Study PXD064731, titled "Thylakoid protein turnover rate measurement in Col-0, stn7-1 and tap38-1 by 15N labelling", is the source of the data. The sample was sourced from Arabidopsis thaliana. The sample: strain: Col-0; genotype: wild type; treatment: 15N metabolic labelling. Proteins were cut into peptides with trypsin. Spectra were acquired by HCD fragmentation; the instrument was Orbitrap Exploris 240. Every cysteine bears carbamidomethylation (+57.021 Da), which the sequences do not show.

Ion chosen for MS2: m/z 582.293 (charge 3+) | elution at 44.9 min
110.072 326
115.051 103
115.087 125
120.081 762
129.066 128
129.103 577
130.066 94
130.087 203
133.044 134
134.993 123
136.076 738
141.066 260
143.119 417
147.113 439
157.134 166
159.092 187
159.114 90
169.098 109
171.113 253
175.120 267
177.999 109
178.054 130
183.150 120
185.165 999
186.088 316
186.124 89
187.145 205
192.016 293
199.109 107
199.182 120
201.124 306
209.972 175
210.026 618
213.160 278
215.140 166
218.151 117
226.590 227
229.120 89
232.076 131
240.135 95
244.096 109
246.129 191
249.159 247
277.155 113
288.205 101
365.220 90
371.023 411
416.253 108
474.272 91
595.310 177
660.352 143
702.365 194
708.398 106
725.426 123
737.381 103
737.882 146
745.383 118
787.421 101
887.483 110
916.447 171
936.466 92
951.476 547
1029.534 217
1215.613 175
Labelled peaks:
* 115.051 = b2
* 120.081 = immonium F
* 129.103 = y1-H2O
* 130.087 = y1-NH3
* 133.044 = immonium C(cam)
* 136.076 = immonium Y
* 147.113 = y1
* 186.088 = b3
* 277.155 = y2-NH3
* 916.447 = y7
* 1029.534 = y8
Leading candidate: GGAACLSVLTDDKYFK, strong, 90%
Modified residues: only the fixed ones; Calculated mass: 1743.8502 Da; Matched intensity: 27%; Bonds covered: 5 of 15; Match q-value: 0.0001; Observed mass: 1743.857 Da; Order not fixed by the main ion series: A4-V8, T10-F15